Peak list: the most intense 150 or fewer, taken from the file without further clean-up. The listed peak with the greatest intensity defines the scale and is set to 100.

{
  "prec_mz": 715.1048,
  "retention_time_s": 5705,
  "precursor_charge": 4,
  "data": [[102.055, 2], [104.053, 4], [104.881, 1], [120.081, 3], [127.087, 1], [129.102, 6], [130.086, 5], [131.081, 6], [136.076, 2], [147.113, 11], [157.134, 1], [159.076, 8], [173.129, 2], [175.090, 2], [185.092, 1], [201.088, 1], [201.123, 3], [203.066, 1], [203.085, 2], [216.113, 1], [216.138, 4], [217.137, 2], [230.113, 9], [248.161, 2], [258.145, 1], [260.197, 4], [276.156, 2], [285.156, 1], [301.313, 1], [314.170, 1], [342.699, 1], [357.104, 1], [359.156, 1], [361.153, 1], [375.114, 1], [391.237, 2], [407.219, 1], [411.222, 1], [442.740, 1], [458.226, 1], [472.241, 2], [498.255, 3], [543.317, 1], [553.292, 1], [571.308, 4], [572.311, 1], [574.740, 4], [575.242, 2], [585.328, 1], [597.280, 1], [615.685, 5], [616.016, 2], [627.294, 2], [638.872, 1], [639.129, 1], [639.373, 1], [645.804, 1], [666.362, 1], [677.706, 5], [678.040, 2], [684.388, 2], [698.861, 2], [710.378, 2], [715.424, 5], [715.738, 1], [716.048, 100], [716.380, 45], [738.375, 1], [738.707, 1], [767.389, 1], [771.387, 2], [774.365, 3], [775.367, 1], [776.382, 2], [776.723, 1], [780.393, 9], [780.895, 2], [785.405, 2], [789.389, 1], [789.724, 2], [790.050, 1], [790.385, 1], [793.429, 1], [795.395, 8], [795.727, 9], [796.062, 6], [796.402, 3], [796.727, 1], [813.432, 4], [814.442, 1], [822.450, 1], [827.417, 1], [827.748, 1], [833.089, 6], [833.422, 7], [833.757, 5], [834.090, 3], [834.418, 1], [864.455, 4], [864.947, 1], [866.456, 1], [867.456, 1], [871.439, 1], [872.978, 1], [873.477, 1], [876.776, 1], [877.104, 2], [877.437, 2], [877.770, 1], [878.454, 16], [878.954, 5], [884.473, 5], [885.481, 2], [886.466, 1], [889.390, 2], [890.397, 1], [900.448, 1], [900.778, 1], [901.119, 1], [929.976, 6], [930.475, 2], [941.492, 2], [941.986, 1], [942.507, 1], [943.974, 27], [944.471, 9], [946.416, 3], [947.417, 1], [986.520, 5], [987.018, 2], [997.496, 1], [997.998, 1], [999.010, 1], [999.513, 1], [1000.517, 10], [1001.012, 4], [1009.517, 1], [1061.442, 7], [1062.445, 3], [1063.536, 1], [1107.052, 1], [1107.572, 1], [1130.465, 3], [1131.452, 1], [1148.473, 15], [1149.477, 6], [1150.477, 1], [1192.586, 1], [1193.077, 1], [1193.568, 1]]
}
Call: SAAMLGNSEDHTALSRALSQLAEVEEK
Match probability: 99%
Also possible: none
Monoisotopic mass: 2856.3924 Da | Mass error: -0.8 ppm | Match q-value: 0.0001 | Protein: Sorting nexin-2 (Snx2, Q9CWK8) | Organism: Mus musculus
Assigned peaks:
  147.11 y1+
  276.16 y2+
  822.45 y15++
  872.98 y16++
  941.49 y17++
  999.01 y18++
  1063.54 y19++
  1107.05 y20++
  738.38 y20+++
  776.38 y21+++
  1192.59 y22++
  795.40 y22+++
  833.09 y23+++
  876.78 y24+++
  900.45 y25+++
  159.08 b2+
  230.11 b3+
  361.15 b4+
  129.10 y1-H2O+
  130.09 y1-NH3+
  258.15 y2-H2O+
  864.46 y16-NH3++
  627.29 b7-H2O+
  131.08 a2+
  285.16 internal LGN
  314.17 internal LAE
  102.06 imm. E
  104.05 imm. M
  738.71 y20+++ M+1
  776.72 y21+++ M+1
  795.73 y22+++ M+1
  796.06 y22+++ M+2
  796.40 y22+++ M+3
  833.42 y23+++ M+1
  833.76 y23+++ M+2
  834.09 y23+++ M+3
  873.48 y16++ M+1
  877.10 y24+++ M+1
  877.44 y24+++ M+2
  877.77 y24+++ M+3
  900.78 y25+++ M+1
  901.12 y25+++ M+2
  941.99 y17++ M+1
  999.51 y18++ M+1
Probably co-isolated: VTEQLIEAISNGDFESYTK, 3+, precursor 715.35. Ions: b2+ 201.12, y2+ 248.16, y3+ 411.22, b4+ 458.23, y4+ 498.26, b5+ 571.31, b6+ 684.39, y6+ 774.37, b7+ 813.43, b8+ 884.47, y7+ 889.39, y8+ 946.42

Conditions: In terms of species, the sample is from Mus musculus. Recorded for this sample: strain: C57BL/10J; extract: SDS lysate, MED FASP LysC and trypsin digest. The protease here was trypsin. Which instrument and fragmentation? Q Exactive HF and HCD.